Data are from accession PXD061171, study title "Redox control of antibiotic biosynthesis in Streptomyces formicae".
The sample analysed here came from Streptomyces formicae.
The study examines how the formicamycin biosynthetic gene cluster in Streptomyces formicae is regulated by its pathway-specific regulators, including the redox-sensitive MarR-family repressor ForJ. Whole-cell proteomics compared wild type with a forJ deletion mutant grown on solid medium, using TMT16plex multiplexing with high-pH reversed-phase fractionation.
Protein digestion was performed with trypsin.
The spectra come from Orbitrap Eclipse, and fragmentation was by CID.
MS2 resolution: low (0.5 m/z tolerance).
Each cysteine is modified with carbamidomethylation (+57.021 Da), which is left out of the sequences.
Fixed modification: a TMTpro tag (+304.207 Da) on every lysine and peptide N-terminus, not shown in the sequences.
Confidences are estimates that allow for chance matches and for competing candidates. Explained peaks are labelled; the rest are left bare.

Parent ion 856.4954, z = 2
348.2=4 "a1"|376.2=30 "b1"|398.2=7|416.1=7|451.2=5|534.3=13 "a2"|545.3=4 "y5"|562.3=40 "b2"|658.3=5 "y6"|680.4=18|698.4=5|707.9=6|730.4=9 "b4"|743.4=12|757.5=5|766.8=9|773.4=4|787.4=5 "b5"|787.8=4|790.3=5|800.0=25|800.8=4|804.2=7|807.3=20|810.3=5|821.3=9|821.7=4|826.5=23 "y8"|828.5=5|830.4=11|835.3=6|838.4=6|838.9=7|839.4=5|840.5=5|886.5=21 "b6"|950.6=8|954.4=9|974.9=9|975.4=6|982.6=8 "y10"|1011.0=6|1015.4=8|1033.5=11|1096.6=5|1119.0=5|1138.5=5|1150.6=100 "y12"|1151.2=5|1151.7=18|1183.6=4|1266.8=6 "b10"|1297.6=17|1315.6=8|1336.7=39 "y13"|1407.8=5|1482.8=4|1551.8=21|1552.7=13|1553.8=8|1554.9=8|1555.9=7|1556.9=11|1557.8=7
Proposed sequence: AWPAGVPALVEAAR
Posterior probability: 99%
Molecular formula: C73[13C]7H127N19[15N]2O20; Calculated monoisotopic mass: 1710.9742 Da; Precursor mass error: +1.2 ppm; Source protein: Malonyl CoA-acyl carrier protein transacylase (KY5_7334, A0A291QLB3); Location: 188-201; Measured neutral mass: 1710.976 Da